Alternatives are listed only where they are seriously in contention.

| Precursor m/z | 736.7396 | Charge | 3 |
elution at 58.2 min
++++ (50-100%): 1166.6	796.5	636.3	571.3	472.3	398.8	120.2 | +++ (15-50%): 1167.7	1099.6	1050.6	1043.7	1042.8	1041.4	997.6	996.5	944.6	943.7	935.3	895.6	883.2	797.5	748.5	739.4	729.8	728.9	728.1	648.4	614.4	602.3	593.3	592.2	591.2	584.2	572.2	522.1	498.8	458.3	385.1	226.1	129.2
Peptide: RSTILPQFVGITFGVHNGHK
Confidence in the match: high, 99%
Modifications: none; Elemental formula: C101H158N30O26; Monoisotopic mass: 2207.1964 Da; Share of listed intensity explained: 68%; Backbone bonds with an ion: 9 of 19; Organism: Methylorubrum extorquens; Neutral mass: 2207.197 Da
Assignments: 120.2 [immonium F], 129.2 [a1 or y1-H2O], 226.1 [b2-H2O], 398.8 [b7(2+)], 458.3 [b4], 472.3 [b8(2+)], 498.8 [y9(2+)], 522.1 [b9(2+)], 571.3 [b5], 572.2 [b5 iso1], 584.2 [y11(2+)], 648.4 [b12-H2O(2+)], 748.5 [y7], 796.5 [b7], 797.5 [b7 iso1], 895.6 [y8], 943.7 [b8], 996.5 [y9], 997.6 [y9 iso1], 1042.8 [b9], 1099.6 [b10], 1166.6 [y11], 1167.7 [y11 iso1]

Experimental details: Sample organism: Methylorubrum extorquens PA1. Experimental condition: strain: PA1; material: bacterial cells. Proteolysis: trypsin. The mass spectrometer used was Orbitrap Fusion, with HCD as the fragmentation method. Expect fragment mass errors of up to 0.5 m/z.